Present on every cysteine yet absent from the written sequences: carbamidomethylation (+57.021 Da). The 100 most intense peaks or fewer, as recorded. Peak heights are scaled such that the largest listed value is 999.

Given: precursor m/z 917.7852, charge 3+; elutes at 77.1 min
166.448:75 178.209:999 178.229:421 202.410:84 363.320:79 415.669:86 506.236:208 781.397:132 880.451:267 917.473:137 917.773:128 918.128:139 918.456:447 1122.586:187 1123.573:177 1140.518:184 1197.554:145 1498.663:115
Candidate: (ac)-SYGRPPPDVEGMTSLK(gg)VDNLTYR 90%
PTMs: acetylation on the N-terminus and a diglycine remnant of ubiquitin on K16; Elemental formula: C119H187N33O40S; Calculated mass: 2750.3334 Da; Precursor error: +0.1 ppm; Share of listed intensity explained: 35%; Bond coverage: 6 of 22; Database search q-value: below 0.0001; Protein: Serine/arginine-rich splicing factor 2 (SRSF2, Q01130); Protein's organism: Homo sapiens; Residues the ladder does not order: S1-R4, P5-E10, M12-L15, D18-R23
What each peak is: b4 = 506.24, y6 = 781.40, y7 = 880.45, y8 = 1122.59, y19^2 = 1123.57, b10 = 1140.52, b11 = 1197.55, b14-18 = 1498.66

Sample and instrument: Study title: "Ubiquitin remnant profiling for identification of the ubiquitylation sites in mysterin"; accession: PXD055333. The material is from Homo sapiens. Sample details: strain: HEK293T; material: cells; genotype: mysterin RING finger and ATPase mutant (H4014N/K2426A/K2775A) overexpression; extract: K-ε-GG ubiquitin remnant peptide enrichment. Digestion of the proteins employed trypsin. The instrument in this experiment was Orbitrap Fusion Lumos; ions were fragmented by HCD.